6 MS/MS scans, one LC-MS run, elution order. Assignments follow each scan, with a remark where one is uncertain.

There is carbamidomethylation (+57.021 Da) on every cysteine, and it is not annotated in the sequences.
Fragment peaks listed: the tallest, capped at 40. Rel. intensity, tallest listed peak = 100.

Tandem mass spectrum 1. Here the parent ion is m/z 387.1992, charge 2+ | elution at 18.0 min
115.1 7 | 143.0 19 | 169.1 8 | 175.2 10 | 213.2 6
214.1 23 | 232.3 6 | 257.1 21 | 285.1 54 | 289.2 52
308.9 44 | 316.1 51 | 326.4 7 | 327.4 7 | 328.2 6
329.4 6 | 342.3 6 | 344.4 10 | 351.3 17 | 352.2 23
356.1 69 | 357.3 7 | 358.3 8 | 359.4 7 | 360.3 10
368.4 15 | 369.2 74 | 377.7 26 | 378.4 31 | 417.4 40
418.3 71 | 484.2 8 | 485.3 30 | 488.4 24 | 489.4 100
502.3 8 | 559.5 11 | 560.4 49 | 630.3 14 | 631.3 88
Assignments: y1 at 175.2 | y2 at 232.3 | y3 at 289.2 | y4 at 418.3 | y5 at 489.4 | y6 at 560.4 | y7 at 631.3 | y7^2+ at 316.1 | b2 at 143.0 | b3 at 214.1 | b4 at 285.1 | b5 at 356.1 | b6 at 485.3 | a2 at 115.1 | a4 at 257.1 | a5 at 328.2 | precursor-H2O^2+ at 378.4 | b5 13C at 357.3
Candidate: AAAAAEGGR (99%)

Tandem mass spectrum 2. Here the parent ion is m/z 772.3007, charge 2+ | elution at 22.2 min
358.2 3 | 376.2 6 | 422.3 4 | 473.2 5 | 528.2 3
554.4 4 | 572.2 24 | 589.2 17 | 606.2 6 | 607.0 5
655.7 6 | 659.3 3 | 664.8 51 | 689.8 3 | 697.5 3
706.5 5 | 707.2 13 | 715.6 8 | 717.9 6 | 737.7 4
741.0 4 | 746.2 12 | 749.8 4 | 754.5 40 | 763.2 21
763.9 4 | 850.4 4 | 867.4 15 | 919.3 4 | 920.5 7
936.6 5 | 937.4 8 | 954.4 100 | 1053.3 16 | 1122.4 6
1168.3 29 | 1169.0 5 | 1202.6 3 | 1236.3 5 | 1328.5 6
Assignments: y5 at 606.2 | y6 at 707.2 | y7 at 867.4 | y8 at 954.4 | y9 at 1053.3 | y10 at 1168.3 | y11 at 1328.5 | y11^2+ at 664.8 | y12^2+ at 715.6 | b3 at 376.2 | y5-NH3 at 589.2 | y7-NH3 at 850.4 | y8-NH3 at 937.4 | b3-H2O at 358.2 | b4-H2O at 473.2 | b5-H2O at 572.2 | b6-H2O at 659.3 | b8-H2O at 920.5 | precursor-H2O^2+ at 763.2
Candidate: NTCN[Deamidated]VSCTGQNCK (95%)

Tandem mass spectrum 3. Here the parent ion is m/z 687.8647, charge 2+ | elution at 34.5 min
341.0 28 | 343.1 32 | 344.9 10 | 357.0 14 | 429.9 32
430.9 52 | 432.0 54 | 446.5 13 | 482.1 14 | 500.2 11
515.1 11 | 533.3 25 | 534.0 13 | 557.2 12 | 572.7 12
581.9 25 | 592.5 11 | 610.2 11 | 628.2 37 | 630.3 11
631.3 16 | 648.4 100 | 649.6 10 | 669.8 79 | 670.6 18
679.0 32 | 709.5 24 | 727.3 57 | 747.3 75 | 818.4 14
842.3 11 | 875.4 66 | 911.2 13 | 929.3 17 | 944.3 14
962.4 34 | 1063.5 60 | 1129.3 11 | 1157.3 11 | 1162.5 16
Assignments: y5 at 533.3 | y6 at 648.4 | y7 at 747.3 | y8 at 818.4 | y9 at 875.4 | y10 at 962.4 | y11 at 1063.5 | y12 at 1162.5 | y12^2+ at 581.9 | b5 at 500.2 | b6 at 557.2 | b7 at 628.2 | b8 at 727.3 | b9 at 842.3 | b10 at 929.3 | y6-H2O at 630.3 | y6-NH3 at 631.3 | y10-H2O at 944.3 | b8-H2O at 709.5 | b5-H2O or y10^2+ at 482.1 | precursor-H2O^2+ at 679.0 | y6 13C at 649.6
Candidate: VLVTSGAVN[Deamidated]SNNAK (85%); or VLVTSGAVNSNN[Deamidated]AK (5%)
These differ only in where the modification sits.

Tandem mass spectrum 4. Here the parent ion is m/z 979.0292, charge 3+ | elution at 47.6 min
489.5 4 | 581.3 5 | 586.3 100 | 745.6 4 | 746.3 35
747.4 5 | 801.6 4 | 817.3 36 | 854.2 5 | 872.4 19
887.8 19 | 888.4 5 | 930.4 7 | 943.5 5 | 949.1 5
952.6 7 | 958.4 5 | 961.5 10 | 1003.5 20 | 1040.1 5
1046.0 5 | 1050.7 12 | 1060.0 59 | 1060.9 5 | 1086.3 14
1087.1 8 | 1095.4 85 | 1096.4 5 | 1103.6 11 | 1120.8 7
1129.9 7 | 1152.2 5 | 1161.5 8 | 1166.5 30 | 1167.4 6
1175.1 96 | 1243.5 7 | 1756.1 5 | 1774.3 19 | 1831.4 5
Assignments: y5 at 586.3 | y6 at 746.3 | y7 at 817.3 | y8 at 930.4 | y10 at 1161.5 | y10^2+ at 581.3 | y21^2+ at 1040.1 | b18^2+ at 887.8 | b20^2+ at 1003.5 | b21^2+ at 1060.0 | b22^2+ at 1095.4 | b23^2+ at 1175.1 | b21-H2O^2+ at 1050.7 | b23-H2O^2+ at 1166.5 | b22-H2O^2+ or b9-H2O at 1086.3 | y6 13C at 747.4
Candidate: NN[Deamidated]GYCSCSCN[Deamidated]GGGGGGNVCAIACPPGCR (50%); or NN[Deamidated]GYCSCSCNGGGGGGN[Deamidated]VCAIACPPGCR (15%); or NNGYCSCSCN[Deamidated]GGGGGGN[Deamidated]VCAIACPPGCR (15%); or N[Deamidated]NGYCSCSCN[Deamidated]GGGGGGNVCAIACPPGCR (10%)
These differ only in where the modification sits.

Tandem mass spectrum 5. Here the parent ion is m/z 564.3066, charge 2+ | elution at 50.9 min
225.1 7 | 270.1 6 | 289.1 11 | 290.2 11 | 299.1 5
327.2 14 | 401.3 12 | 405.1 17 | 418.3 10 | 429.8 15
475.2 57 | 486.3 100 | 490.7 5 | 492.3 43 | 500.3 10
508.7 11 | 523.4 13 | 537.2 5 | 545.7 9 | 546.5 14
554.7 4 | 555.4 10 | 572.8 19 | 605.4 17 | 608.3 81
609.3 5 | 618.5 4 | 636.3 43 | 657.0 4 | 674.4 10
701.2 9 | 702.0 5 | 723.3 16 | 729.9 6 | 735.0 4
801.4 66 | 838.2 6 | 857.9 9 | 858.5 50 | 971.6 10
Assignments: y3 at 405.1 | y4 at 492.3 | y5 at 605.4 | y7 at 801.4 | y7^2+ at 401.3 | y8 at 858.5 | y8^2+ at 429.8 | y9 at 971.6 | y9^2+ at 486.3 | b3 at 270.1 | b4 at 327.2 | b6 at 523.4 | b7 at 636.3 | b8 at 723.3 | y4-NH3 at 475.2 | b7-H2O at 618.5 | a4 at 299.1 | precursor-H2O^2+ at 555.4
Candidate: GVLGPVISN[Deamidated]DR (98%)

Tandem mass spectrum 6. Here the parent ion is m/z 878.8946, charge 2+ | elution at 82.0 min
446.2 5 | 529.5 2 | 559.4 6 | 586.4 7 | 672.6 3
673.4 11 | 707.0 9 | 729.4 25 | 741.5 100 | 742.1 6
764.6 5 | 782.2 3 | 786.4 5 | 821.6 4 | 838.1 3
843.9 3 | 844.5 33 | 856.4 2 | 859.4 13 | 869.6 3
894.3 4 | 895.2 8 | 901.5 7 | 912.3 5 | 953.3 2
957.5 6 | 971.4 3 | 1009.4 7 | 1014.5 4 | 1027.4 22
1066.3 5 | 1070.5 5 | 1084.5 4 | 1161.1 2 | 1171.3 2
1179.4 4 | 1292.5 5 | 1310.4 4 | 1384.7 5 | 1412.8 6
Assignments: y5 at 586.4 | y6 at 673.4 | y7 at 786.4 | y8 at 901.5 | y9 at 1014.5 | y12 at 1384.7 | y13^2+ at 741.5 | b7 at 856.4 | b8 at 971.4 | b9 at 1084.5 | b8-H2O at 953.3
Candidate: CN[Deamidated]PPCILDISGPCPR (99%)

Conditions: The sample was sourced from Nephila pilipes. Proteomic characterisation of dragline silk from the orb-weaver spider Nephila pilipes. Three silk samples were each analysed in three repeated injections; there are no experimental groups. Recorded for this sample: material: dragline silk. The protease used was trypsin. Instrument | LTQ Orbitrap. Fragment masses are of low resolution, good to about 0.5 m/z.